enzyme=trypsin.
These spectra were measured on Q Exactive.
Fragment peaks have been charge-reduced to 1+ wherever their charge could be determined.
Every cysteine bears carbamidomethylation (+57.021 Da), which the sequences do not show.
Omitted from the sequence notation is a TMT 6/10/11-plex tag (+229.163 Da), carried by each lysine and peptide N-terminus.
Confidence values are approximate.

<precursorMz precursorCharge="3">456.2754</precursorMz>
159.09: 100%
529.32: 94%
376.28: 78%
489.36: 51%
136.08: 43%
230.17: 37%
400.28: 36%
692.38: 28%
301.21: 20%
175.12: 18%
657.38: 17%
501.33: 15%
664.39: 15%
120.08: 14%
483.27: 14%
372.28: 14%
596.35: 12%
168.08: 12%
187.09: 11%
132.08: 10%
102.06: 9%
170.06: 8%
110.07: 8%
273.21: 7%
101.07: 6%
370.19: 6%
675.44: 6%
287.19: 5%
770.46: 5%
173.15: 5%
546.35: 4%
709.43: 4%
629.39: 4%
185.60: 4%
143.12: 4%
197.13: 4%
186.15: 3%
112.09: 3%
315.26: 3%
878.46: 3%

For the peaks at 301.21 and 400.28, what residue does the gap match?
A residue mass of 99.07, that of valine (V), matches the observed gap of 99.07.

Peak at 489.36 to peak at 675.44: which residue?
Peak-to-peak difference 186.08; matches tryptophan (W), residue mass 186.08.

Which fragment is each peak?
376.28 → y1 +K
489.36 → y2 +L
675.44 → y3 +W
301.21 → b1 +A
400.28 → b2 +V
529.32 → b3 +E
692.38 → b4 +Y
878.46 → b5 +W
273.21 → a1
372.28 → a2
501.33 → a3
664.39 → a4
102.06 → imm(E)
136.08 → imm(Y)
159.09 → imm(W)
230.17 → intact tag

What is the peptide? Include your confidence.
AVEYWLK
Assignment confidence: very high, 99%
Runners-up: none

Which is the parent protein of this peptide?
Adenylosuccinate lyase (purB, Q0K722), residues 97 to 103.